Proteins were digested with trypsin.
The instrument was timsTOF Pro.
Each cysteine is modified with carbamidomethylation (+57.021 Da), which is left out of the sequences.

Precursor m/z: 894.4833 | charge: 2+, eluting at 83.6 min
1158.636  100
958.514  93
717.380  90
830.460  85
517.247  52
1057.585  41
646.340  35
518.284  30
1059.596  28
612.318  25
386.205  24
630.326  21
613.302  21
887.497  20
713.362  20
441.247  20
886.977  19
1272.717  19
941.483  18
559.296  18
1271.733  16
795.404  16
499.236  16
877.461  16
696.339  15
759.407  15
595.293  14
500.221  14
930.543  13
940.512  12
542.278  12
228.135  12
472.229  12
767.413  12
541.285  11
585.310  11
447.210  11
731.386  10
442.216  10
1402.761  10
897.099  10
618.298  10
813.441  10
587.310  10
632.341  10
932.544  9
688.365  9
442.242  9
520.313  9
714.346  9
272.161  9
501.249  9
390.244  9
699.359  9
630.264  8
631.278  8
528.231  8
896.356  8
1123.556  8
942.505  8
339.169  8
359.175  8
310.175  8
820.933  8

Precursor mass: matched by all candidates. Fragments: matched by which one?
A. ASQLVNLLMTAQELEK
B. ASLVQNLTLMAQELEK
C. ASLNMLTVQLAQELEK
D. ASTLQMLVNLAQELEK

Candidate C: ASLNMLTVQLAQELEK.

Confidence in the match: 0.99
Fragment assignments: 518.284 y4; 646.340 y5; 717.380 y6; 1057.585 y9; 1158.636 y10; 1271.733 y11; 1402.761 y12; 272.161 b3; 386.205 b4; 517.247 b5; 630.326 b6; 731.386 b7; 830.460 b8; 958.514 b9; 501.249 y4-NH3; 699.359 y6-H2O; 813.441 y7-NH3; 940.512 y8-H2O; 499.236 b5-H2O; 500.221 b5-NH3; 612.318 b6-H2O; 613.302 b6-NH3; 713.362 b7-H2O; 714.346 b7-NH3; 941.483 b9-NH3; 228.135 LN internal; 359.175 LNM internal; 441.247 QLAQ internal